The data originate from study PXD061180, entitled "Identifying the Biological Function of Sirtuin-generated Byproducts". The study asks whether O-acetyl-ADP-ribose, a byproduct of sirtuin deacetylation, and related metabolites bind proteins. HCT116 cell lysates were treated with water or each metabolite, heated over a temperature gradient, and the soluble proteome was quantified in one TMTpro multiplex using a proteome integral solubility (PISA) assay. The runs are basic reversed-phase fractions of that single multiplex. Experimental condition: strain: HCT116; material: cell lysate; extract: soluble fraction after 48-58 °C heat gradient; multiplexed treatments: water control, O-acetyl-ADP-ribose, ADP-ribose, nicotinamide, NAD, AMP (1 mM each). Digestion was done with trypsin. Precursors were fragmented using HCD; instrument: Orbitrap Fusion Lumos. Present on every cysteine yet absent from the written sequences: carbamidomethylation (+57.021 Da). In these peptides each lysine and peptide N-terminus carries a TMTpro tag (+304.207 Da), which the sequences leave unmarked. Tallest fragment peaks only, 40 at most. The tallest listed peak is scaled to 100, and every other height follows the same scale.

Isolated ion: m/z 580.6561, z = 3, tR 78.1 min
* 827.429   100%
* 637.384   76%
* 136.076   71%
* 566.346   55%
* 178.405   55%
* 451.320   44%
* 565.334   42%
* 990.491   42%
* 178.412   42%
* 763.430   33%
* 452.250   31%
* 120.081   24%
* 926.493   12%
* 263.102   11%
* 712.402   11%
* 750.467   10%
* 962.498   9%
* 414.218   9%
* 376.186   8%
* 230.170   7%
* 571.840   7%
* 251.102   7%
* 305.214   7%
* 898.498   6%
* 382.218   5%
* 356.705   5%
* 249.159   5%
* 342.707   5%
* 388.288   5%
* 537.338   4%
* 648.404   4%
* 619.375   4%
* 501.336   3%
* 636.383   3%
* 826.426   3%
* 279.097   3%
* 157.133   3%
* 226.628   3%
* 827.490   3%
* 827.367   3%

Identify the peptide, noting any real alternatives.
M[Oxidation]LFDYLADK (0.99)

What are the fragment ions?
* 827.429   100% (b4)
* 637.384   76% (y3)
* 136.076   71% (imm Y)
* 566.346   55% (y2)
* 178.405   55% (?)
* 451.320   44% (y1)
* 565.334   42% (b2)
* 990.491   42% (b5)
* 178.412   42% (?)
* 763.430   33% (b4-CH4SO)
* 452.250   31% (b1)
* 120.081   24% (imm F)
* 926.493   12% (b5-CH4SO)
* 263.102   11% (internal-FD)
* 712.402   11% (b3)
* 750.467   10% (y4)
* 962.498   9% (a5)
* 414.218   9% (?)
* 376.186   8% (internal-LFD)
* 230.170   7% (?)
* 571.840   7% (?)
* 251.102   7% (internal-DY-CO)
* 305.214   7% (cleaved tag)
* 898.498   6% (?)
* 382.218   5% (?)
* 356.705   5% (?)
* 249.159   5% (?)
* 342.707   5% (?)
* 388.288   5% (?)
* 537.338   4% (a2)
* 648.404   4% (b3-CH4SO)
* 619.375   4% (y3-H2O)
* 501.336   3% (b2-CH4SO)
* 636.383   3% (?)
* 826.426   3% (?)
* 279.097   3% (internal-DY)
* 157.133   3% (?)
* 226.628   3% (?)
* 827.490   3% (?)
* 827.367   3% (?)